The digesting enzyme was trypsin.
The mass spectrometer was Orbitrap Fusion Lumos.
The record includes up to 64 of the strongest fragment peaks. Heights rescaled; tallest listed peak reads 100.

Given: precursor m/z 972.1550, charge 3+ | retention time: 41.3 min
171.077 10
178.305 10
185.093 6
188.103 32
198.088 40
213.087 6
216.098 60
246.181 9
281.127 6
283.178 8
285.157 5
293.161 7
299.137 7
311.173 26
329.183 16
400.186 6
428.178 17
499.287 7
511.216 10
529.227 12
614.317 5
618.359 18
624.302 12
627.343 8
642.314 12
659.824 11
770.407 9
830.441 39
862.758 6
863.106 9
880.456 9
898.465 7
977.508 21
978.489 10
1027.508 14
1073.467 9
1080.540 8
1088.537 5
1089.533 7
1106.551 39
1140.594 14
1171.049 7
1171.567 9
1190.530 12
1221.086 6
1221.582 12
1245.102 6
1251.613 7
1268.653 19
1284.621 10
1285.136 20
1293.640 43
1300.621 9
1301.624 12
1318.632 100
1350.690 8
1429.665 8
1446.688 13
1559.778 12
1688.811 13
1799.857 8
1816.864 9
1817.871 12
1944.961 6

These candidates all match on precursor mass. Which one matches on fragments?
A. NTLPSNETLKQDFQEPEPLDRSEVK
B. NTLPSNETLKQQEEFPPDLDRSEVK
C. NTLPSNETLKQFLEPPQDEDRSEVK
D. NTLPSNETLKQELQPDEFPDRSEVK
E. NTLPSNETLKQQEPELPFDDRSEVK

Choice D (NTLPSNETLKQELQPDEFPDRSEVK). Counting the matched b and y ions gives 9 for A, 9 for B, 9 for C, 17 for D and 9 for E.

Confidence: 98%
Explained peaks: y2 (246.181), y5 (618.359), y7 (830.441), y8 (977.508), y9 (1106.551), y10 (1221.582), y11 (1318.632), y11++ (659.824), y12 (1446.688), y13 (1559.778), y14 (1688.811), y15 (1816.864), y16 (1944.961), y21++ (1245.102), y22++ (1293.640), y22+++ (862.758), b2 (216.098), b3 (329.183), y9-H2O (1088.537), y9-NH3 (1089.533), y11-H2O (1300.621), y12-NH3 (1429.665), y15-NH3 (1799.857), y22-H2O++ (1284.621), y22-NH3++ (1285.136), b2-H2O (198.088), b3-H2O (311.173), a2 (188.103), PS internal (185.093), PD internal (213.087), PSN-H2O internal (281.127), PSN internal (299.137), PSNE internal (428.178), LKQE internal (499.287), PSNET internal (529.227), PSNETL internal (642.314), y11-H2O iso1 (1301.624), y15 iso1 (1817.871)